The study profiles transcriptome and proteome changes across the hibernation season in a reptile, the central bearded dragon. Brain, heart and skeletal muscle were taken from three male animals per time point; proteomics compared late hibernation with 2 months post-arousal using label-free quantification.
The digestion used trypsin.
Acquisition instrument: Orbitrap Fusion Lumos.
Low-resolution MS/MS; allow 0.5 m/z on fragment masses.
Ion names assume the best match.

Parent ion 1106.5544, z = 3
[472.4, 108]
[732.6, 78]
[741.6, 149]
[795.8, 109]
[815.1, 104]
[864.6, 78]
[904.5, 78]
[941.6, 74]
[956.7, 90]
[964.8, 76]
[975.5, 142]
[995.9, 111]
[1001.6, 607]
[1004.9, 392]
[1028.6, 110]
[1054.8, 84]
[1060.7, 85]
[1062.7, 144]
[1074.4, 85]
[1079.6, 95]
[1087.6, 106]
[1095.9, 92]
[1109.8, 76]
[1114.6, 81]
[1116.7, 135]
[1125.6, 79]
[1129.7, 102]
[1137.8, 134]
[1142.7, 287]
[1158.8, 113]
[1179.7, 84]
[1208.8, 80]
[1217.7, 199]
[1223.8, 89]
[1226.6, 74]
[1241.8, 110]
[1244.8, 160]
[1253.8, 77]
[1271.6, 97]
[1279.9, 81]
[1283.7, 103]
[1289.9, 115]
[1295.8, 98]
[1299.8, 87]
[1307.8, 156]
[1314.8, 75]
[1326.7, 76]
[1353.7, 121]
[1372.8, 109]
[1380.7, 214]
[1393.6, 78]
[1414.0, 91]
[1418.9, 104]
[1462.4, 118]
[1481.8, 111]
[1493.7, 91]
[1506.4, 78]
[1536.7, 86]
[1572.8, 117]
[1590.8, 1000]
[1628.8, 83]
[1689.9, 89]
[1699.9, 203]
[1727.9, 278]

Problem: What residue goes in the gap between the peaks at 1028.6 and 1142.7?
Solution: Gap: 114.1 | Match: asparagine (N) | Residue mass: 114.0

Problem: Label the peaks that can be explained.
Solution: {"904.5": "y7", "1001.6": "y8 +P", "1116.7": "y9 +D", "1217.7": "y10 +T", "1380.7": "y11 +Y", "1493.7": "y12 +L", "1590.8": "y13 +P", "1689.9": "y14 +V", "1028.6": "b10", "1142.7": "b11 +N", "1353.7": "b13 +PN", "1481.8": "b14 +Q", "741.6": "b14++", "1628.8": "b15 +F", "815.1": "b15++", "1727.9": "b16 +V", "864.6": "b16++", "1271.6": "b23++", "1079.6": "y18-H2O++", "1125.6": "b11-NH3", "732.6": "b14-H2O++", "1114.6": "a11"}

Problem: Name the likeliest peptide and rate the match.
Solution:
1. SSSGTPIRIENPNQFVPLYTDPQEVLEMR | 0.99

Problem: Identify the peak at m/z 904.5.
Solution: The ion y7 gives the peak at m/z 904.5; it corresponds to the last 7 residues (QEVLEMR), charge 1+.

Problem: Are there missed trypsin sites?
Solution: 1 altogether: after R8.